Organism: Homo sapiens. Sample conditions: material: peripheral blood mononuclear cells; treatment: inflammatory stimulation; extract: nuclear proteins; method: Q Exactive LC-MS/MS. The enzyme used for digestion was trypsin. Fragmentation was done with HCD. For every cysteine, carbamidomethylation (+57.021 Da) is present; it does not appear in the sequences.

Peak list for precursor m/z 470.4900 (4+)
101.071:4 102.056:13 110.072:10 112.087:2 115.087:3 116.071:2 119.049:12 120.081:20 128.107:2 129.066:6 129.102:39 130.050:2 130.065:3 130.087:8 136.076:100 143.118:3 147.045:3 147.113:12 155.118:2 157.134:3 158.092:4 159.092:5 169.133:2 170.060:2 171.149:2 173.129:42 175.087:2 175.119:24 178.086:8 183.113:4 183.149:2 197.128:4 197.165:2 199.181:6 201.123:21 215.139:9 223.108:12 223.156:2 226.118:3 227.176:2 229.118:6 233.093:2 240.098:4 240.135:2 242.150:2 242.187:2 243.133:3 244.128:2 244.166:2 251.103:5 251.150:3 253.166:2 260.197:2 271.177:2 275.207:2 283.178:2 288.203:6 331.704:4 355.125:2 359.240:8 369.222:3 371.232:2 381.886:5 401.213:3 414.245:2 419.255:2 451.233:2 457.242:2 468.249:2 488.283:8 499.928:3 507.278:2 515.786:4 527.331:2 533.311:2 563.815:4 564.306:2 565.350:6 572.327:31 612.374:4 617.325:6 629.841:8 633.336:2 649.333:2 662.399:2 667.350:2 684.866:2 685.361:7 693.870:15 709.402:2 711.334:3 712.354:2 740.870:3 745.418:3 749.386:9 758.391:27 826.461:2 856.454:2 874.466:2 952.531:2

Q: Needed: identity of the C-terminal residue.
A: Arginine (R)

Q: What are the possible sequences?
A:
1. YSLEQDIREKEEAIR [good]

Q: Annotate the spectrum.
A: {"y(1) +R": 175.119, "y(2) +I": 288.203, "y(3) +A": 359.240, "y(4) +E": 488.283, "y(5) +E": 617.325, "y(6) +K": 745.418, "y(7) +E": 874.466, "y(8)^2 +R": 515.786, "y(9)^2 +I": 572.327, "y(9)^3": 381.886, "y(10)^2 +D": 629.841, "y(11)^2 +Q": 693.870, "y(12)^2 +E": 758.391, "b(2) +YS": 251.103, "y(1)-NH3": 158.092, "y(2)-NH3": 271.177, "y(7)-H2O": 856.454, "y(8)-NH3^2": 507.278, "y(9)-NH3^2": 563.815, "y(11)-H2O^2": 684.866, "y(11)-NH3^2": 685.361, "y(12)-H2O^2": 749.386, "b(2)-H2O": 233.093, "a(2)": 223.108, "int(SL-CO)": 173.129, "int(SL-H2O)": 183.113, "int(SL)": 201.123, "int(LE-CO)": 215.139, "int(DI)": 229.118, "int(LE)": 243.133, "int(REK)": 414.245, "int(IREK)": 527.331, "Q immonium": 101.071, "E immonium": 102.056, "R-NH3 immonium": 112.087, "Y immonium": 136.076}

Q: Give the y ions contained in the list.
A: y1, y2, y3, y4, y5, y6, y7, y8, y9, y10, y11 and y12.

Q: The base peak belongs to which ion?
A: The peak at m/z 136.076 comes from Y immonium, that is, the immonium ion of tyrosine.

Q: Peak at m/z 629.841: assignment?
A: m/z 629.841 is assigned as y(10)^2, that is, the last 10 residues (DIREKEEAIR), charge 2+.

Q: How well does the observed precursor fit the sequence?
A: The expected m/z is 470.4944, making the error -9.3 ppm.